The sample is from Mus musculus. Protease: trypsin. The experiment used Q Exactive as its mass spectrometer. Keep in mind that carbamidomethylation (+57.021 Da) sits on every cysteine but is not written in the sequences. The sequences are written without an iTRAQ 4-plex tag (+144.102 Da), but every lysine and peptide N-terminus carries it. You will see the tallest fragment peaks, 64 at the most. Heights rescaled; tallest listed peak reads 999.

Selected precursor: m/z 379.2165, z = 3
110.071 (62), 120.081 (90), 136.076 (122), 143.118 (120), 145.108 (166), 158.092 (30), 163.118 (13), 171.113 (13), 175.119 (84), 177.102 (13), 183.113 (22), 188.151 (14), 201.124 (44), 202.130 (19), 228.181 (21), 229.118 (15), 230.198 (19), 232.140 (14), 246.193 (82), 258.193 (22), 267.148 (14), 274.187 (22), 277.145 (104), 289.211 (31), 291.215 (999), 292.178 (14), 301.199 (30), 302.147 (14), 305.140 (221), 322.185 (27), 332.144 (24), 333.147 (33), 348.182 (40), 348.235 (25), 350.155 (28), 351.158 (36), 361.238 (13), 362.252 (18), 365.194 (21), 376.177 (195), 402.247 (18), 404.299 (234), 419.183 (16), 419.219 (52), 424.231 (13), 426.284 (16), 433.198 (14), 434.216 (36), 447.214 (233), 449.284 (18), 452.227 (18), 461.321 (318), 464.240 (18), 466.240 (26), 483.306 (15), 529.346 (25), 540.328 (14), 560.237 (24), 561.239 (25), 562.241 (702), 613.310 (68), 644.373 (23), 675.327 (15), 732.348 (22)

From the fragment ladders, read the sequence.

A neutral mass of 1134.628 Da follows from the precursor at m/z 379.2165 with charge 3+.

y series, C-terminal residue first, counted from water plus a proton (19.018):
y1 291.215: +272.197 = K(+144.10)
y2 404.299: +113.084 = L/I
y3 461.321: +57.022 = G
MH+ exceeds the last y ion by 674.31, corresponding to a stretch of undetermined residues

Stepping through the b ions from the N-terminus, beginning from a proton (1.007):
b1 305.140: +304.133 = C(+57.02) with the terminal +144.10
b2 376.177: +71.037 = A
b3 447.214: +71.037 = A
b4 562.241: +115.027 = D
b5 675.327: +113.086 = L/I
b6 732.348: +57.021 = G
The last b ion falls 385.28 short of MH+ minus water, which corresponds to a mass that would fit K(+144.10) + L/I

matched_peptide = CAADLGLK; calculated_mass = 1134.631 Da. The ladders do not distinguish L from I.

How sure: 99%
Peak annotations: 143.118 [int. LG-28] | 145.108 [intact tag] | 171.113 [int. LG] | 201.124 [int. DL-28] | 229.118 [int. DL] | 274.187 [y1-17] | 277.145 [a1] | 291.215 [y1] | 305.140 [b1] | 348.182 [a2] | 376.177 [b2] | 404.299 [y2] | 419.219 [a3] | 447.214 [b3] | 461.321 [y3] | 562.241 [b4] | 675.327 [b5] | 732.348 [b6]